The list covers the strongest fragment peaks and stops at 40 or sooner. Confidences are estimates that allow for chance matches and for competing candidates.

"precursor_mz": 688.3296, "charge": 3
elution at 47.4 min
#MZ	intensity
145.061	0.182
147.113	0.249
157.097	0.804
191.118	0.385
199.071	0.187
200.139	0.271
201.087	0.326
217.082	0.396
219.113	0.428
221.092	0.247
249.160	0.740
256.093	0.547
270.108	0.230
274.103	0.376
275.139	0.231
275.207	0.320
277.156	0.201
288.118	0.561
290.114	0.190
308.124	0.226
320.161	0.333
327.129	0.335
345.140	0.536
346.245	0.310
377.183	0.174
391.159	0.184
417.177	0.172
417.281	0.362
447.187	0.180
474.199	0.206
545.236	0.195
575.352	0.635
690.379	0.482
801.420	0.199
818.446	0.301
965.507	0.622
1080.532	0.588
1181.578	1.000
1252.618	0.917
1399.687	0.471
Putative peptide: [Carbamyl]-LYGSEAFATDFQDSAAAKK - confident
Modified residues: carbamylation on the N-terminus
Elemental formula: C91H135N23O32
Bond coverage: 14 of 18
Organism: Homo sapiens
Residues whose order the peaks leave open: S4-A6, F11-Q12, S14-A15
Assignments:
- internal-GS, 145.061
- y1, 147.113
- b1, 157.097
- internal-AF-28, 191.118
- internal-SE-18, 199.071
- internal-AK, 200.139
- internal-EA, 201.087
- internal-SE, 217.082
- internal-AF, 219.113
- internal-YG, 221.092
- internal-GSE-18, 256.093
- internal-SEA-18, 270.108
- internal-GSE, 274.103
- y2, 275.207
- internal-SEA, 288.118
- internal-YGS-18, 290.114
- internal-YGS, 308.124
- b2, 320.161
- internal-GSEA, 345.140
- y3, 346.245
- b3, 377.183
- internal-DFQ, 391.159
- y4, 417.281
- y6, 575.352
- y7, 690.379
- y9, 965.507
- y10, 1080.532
- y11, 1181.578
- y12, 1252.618
- y13, 1399.687

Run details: Biological source: Homo sapiens. Conditions of this sample: material: lung tissue; clinical group: lung squamous cell carcinoma tumor; method: label-free LC-MS/MS, Q Exactive, basic reversed-phase fractionation; fraction: bRPLC fraction 04. Digestion enzyme: trypsin. Method used for fragmentation: HCD.